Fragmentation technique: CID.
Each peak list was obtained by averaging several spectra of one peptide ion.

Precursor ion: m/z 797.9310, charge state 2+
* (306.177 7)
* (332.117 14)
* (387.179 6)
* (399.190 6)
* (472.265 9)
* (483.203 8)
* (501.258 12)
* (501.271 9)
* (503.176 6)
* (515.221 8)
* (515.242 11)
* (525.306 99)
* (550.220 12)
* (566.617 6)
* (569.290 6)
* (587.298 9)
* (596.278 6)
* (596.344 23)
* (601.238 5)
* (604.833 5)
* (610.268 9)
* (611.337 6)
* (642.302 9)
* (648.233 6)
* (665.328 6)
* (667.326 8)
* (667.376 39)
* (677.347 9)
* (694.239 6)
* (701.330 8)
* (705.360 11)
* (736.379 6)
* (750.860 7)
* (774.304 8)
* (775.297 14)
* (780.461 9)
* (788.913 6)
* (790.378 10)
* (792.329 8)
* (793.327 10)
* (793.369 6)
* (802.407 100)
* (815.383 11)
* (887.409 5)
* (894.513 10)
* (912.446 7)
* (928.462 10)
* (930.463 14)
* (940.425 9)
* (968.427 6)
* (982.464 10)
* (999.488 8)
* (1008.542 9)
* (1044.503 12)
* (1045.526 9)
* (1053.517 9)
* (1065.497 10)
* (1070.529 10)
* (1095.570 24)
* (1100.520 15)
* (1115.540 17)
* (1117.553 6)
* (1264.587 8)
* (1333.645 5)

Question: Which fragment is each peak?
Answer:
387.18: b4
525.31: y5
569.29: b6-H2O
587.30: b6
596.34: y6
604.83: y12^2+
667.38: y7
701.33: b7
780.46: y8
788.91: p-H2O^2+
815.38: b8
894.51: y9
928.46: b9
982.46: b10-NH3
999.49: b10
1008.54: y10
1053.52: b11-NH3
1070.53: b11
1095.57: y11

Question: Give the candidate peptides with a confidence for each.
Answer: LDSALSNNLAAPPGVR
Probability correct: 99%
Lower-ranked matches: none

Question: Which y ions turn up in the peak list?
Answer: y5, y6, y7, y8, y9, y10, y11 and y12.

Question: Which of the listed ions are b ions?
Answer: b4, b6, b7, b8, b9, b10 and b11.

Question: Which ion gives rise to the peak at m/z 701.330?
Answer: You are looking at b7 at m/z 701.330, which corresponds to the first 7 residues (LDSALSN), charge 1+.